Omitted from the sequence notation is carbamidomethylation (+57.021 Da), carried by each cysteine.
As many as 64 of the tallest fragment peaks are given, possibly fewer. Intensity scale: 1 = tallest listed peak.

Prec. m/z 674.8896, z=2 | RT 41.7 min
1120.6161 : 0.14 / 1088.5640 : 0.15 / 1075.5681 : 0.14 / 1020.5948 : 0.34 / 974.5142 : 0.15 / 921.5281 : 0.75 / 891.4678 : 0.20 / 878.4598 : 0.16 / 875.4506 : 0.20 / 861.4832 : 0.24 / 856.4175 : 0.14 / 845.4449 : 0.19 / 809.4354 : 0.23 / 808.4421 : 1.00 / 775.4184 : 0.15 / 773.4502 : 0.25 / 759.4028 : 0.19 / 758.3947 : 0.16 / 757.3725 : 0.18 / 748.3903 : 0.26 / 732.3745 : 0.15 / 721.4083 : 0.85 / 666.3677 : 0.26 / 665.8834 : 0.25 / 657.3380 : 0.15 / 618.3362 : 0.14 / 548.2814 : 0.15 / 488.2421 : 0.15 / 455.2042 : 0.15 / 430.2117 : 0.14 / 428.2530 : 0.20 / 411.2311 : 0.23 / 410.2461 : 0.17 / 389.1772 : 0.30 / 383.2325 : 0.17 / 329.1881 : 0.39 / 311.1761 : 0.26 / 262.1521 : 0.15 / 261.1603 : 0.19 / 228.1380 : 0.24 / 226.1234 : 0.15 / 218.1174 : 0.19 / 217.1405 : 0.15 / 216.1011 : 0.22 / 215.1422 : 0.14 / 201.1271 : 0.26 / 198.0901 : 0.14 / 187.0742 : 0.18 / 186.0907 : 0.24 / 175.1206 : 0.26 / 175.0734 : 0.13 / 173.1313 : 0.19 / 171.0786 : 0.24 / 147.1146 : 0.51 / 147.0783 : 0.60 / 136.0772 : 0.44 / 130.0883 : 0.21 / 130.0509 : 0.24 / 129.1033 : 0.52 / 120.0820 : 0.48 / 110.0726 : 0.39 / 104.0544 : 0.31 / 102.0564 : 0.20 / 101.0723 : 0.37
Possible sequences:
#1 QSLVISPPAPSPR, 0.99
Mods: none | Precursor mass error: +10.1 ppm | Share of listed intensity explained: 33% | Cleavages seen: 6 of 12 | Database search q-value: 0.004 | Protein match: Proliferation marker protein Ki-67 (MKI67, P46013) | Taxon: Homo sapiens | Measured neutral mass: 1347.765 Da
Ion assignments: y8 = 808.4421, y7 = 721.4083, y9 = 921.5281, b3 = 329.1881, a1 = 101.0723, y10 = 1020.5948, b3-H2O = 311.1761, y1 = 175.1206, prec-H2O++ = 665.8834, b4-NH3 = 411.2311, b2 = 216.1011, b4 = 428.2530, b4-H2O = 410.2461, b2-H2O = 198.0901

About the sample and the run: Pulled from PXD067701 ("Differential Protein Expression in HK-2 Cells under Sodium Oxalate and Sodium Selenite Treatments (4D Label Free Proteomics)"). The sample derives from Homo sapiens. Conditions of this sample: strain: HK-2; material: cells. Proteins were cut into peptides with trypsin. Spectra from Q Exactive, fragmentation method HCD.